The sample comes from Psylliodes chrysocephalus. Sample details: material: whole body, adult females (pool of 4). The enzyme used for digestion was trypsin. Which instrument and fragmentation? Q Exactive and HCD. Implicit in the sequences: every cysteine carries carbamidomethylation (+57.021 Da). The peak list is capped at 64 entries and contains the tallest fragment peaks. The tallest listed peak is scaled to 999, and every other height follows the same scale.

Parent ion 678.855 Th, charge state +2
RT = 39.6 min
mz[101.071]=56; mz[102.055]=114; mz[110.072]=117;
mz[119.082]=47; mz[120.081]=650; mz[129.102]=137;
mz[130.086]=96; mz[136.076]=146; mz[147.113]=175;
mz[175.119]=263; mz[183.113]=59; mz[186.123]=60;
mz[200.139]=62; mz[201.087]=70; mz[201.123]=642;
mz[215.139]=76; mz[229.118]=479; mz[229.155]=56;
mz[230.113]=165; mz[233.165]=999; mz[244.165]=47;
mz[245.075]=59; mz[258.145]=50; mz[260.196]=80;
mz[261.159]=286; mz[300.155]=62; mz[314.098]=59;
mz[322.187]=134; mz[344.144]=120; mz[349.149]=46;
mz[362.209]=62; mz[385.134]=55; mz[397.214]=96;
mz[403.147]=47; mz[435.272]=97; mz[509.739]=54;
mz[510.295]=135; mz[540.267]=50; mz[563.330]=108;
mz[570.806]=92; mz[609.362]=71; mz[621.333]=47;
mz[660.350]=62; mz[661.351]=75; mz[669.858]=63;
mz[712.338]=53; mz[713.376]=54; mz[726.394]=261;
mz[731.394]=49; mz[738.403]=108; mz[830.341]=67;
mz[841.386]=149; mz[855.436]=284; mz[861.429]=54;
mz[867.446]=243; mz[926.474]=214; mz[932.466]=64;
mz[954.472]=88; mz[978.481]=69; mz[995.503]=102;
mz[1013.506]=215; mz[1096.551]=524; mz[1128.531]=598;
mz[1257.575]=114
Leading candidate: FITQEEVSYIK
How sure: very high
Competing matches: -
Mods: none
Chemical formula: C63H97N13O20
Calculated monoisotopic mass: 1355.6973 Da
Share of listed intensity explained: 42%
Residues whose order the peaks leave open: F1-I2, S8-Y9
Fragment ions:
a2	233.165
imm. F	120.081
y9	1096.551
b2	261.159
y7	867.446
y1	147.113
imm. Y	136.076
y1-H2O	129.102
y4	510.295
imm. E	102.055
y6	738.403
y8	995.503
y1-NH3	130.086
y2	260.196
y5	609.362
y8-NH3	978.481
parent-H2O²⁺	669.858
b3	362.209
imm. Q	101.071
y9-NH3²⁺	540.267
Apparently also in the isolation window: VEDSAEYQIFR (2+, m/z 678.82): y1 175.119, b2 229.118, y2 322.187, b3 344.144, y3 435.272, y4 563.330, y5 726.394, y6 855.436, y7 926.474, y8 1013.506, y9 1128.531, y10 1257.575